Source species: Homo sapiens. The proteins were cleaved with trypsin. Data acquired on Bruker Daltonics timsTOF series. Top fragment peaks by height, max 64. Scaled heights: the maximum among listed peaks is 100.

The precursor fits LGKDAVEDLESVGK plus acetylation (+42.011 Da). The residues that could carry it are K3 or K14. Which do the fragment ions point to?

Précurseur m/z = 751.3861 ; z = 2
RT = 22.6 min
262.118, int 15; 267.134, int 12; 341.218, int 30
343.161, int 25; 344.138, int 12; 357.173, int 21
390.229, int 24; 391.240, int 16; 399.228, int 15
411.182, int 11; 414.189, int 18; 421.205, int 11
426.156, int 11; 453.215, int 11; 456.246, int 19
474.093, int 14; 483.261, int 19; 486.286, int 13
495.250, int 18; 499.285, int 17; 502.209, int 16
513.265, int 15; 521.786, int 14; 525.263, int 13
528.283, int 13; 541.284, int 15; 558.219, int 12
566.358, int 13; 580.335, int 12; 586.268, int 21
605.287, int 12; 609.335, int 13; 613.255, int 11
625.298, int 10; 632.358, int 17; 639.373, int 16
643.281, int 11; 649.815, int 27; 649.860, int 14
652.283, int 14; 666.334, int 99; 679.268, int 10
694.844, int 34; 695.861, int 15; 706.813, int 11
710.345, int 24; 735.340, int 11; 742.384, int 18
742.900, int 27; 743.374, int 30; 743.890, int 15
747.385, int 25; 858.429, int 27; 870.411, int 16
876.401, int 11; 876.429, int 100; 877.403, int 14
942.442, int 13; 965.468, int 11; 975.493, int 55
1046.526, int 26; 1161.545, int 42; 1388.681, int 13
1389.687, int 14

Checked against y8 at 876.429, y9 at 975.493 and y11 at 1161.545: K3 fits, no fit for K14. The modification lies on K3, hence LGK[+42.0106]DAVEDLESVGK.

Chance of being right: 0.90
Ion assignments: y4 (390.23); y6 (632.36); y7 (747.39); y8 (876.43); y9 (975.49); y10 (1046.53); y11 (1161.55); y12²⁺ (666.33); y13 (1388.68); y13²⁺ (694.84); b3 (341.22); b4 (456.25); b8 (870.41); b12²⁺ (649.82); y8-H2O (858.43); precursor-H2O²⁺ (742.38); int(GK[+42.0106]D) (343.16); int(K[+42.0106]DA) (357.17); y13 M+1 (1389.69)